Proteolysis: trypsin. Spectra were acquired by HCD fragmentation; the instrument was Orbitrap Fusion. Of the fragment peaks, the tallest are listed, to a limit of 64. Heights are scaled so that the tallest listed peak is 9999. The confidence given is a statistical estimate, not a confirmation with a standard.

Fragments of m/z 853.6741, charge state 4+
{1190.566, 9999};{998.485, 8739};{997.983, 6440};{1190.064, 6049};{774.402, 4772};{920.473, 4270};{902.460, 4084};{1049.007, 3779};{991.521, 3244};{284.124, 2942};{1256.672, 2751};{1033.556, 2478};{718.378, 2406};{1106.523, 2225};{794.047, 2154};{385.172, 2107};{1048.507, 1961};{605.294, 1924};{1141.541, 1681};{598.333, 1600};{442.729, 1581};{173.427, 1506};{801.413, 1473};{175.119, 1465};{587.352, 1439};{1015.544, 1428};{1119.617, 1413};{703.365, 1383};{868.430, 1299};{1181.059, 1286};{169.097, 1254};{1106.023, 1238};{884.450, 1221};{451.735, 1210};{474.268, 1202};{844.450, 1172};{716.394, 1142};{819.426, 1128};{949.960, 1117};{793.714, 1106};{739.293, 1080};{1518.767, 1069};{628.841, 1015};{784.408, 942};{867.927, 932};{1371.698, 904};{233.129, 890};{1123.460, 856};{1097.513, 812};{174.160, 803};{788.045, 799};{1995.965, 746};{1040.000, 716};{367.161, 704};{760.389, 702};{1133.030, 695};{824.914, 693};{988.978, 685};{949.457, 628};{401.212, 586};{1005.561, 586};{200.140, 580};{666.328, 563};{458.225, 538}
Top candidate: KAEEFLTTIPADTPYSEFDHKFQEIGLER (secure, 99%)
PTMs: none; Elemental formula: C155H231N37O50; Share of listed intensity explained: 84%; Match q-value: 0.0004; Species: Beta vulgaris; Observed mass: 3410.667 Da; Residues the ladder does not order: K1-A2, S16-E17, G26-E28
Fragment annotation: 1190.566: y20^2+i, 998.485: y16^2+i, 997.983: y16^2, 1190.064: y20^2, 920.473: b8, 902.460: b8-H2O, 1049.007: y17^2+i, 991.521: y8, 284.124: PAD internal, 1256.672: y10, 1033.556: b9, 718.378: b6, 1106.523: y18^2+i, 794.047: y20^3+i, 385.172: PADT internal, 1048.507: y17^2, 605.294: b5, 1141.541: y19^2, 801.413: b7-H2O, 175.119: y1, 587.352: y5, 1015.544: b9-H2O, 1119.617: y9, 868.430: y14^2+i, 1181.059: y20-H2O^2, 169.097: PA internal, 1106.023: y18^2, 451.735: b8-H2O^2, 474.268: y4, 844.450: y7, 716.394: y6, 819.426: b7, 949.960: y15^2+i, 793.714: y20^3, 739.293: PYSEFD internal, 1518.767: y12, 628.841: y10^2, 867.927: y14^2, 1371.698: y11, 1097.513: y18-NH3^2, 1040.000: y17-NH3^2, 1133.030: y19-NH3^2, 988.978: y16-H2O^2, 949.457: y15^2, 401.212: b7-H2O^2, 1005.561: a9, 200.140: b2, 458.225: b4